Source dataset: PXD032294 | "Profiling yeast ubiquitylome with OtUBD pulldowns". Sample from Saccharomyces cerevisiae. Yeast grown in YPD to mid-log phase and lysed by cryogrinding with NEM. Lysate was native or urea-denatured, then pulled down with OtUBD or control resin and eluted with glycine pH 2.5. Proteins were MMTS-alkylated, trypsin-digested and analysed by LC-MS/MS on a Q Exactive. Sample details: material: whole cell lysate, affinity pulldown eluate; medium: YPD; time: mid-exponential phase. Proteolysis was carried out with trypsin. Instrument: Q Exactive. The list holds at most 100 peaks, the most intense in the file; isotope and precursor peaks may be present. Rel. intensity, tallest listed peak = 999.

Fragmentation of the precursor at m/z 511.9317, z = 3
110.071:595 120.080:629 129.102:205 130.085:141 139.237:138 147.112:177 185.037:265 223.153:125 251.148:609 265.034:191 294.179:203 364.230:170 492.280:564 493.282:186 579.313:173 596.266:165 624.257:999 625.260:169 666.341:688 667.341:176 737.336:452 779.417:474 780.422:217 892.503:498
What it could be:
1. EC(+45.99)LLHLLSSPTFK (99%)
Modified residues: methylthio (MMTS) blocking on C2
Molecular formula: C69H112N16O19S2
Monoisotopic mass: 1532.7731 Da
Cleavages seen: 7 of 12
Protein: Nucleolar pre-ribosomal-associated protein 2 (URB2, P47108)
Protein's organism: Saccharomyces cerevisiae
Residues whose order the peaks leave open: E1-H5, P10-T11
Fragment assignments: Imm-H 110.071, Imm-F 120.080, y1-H2O 129.102, y1-NH3 130.085, y1 147.112, internal-LH-CO 223.153, internal-LH 251.148, y2 294.179, internal-LLH 364.230, y4 492.280, y4 M+1 493.282, y5 579.313, b5-H2O 624.257, b5-H2O M+1 625.260, y6 666.341, y6 M+1 667.341, b6-H2O 737.336, y7 779.417, y7 M+1 780.422, y8 892.503